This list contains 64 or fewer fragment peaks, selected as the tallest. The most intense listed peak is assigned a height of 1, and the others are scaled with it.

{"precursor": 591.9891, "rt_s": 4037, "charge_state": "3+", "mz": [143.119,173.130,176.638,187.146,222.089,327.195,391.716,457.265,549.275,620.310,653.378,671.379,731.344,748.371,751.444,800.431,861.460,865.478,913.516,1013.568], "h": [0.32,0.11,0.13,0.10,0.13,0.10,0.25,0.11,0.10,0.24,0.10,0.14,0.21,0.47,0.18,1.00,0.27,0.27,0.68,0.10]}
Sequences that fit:
#1 RVAGSVTELIQAAEAMK, 0.90
Modifications: none | Chemical formula: C75H132N22O25S | Bond coverage: 6 of 16 | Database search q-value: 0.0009 | Protein: Talin-1 (TLN1, Q9Y490) | Location: 2275-2291 | Species: Homo sapiens | Stretches of unproven order: R1-T7, A13-K17
Matched peaks:
  549.28 y(5)
  620.31 y(6)
  748.37 y(7)
  861.46 y(8)
  671.38 b(7)
  800.43 b(8)
  913.52 b(9)
  457.27 b(9)^2+
  731.34 y(7)-17
  653.38 b(7)-18
  327.20 b(7)-18^2+
  391.72 b(8)-18^2+

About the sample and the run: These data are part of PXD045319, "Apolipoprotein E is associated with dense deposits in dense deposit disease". Organism of origin: Homo sapiens. The study compares the glomerular proteome of two forms of C3 glomerulopathy, dense deposit disease and C3 glomerulonephritis, to explain why deposits appear dense only in dense deposit disease. Glomeruli were laser-microdissected from kidney biopsies of patient cases and controls and analysed by label-free LC-MS/MS. Sample details: material: laser-microdissected glomeruli (FFPE kidney biopsy); clinical group: C3 glomerulonephritis. Protein cleavage by trypsin.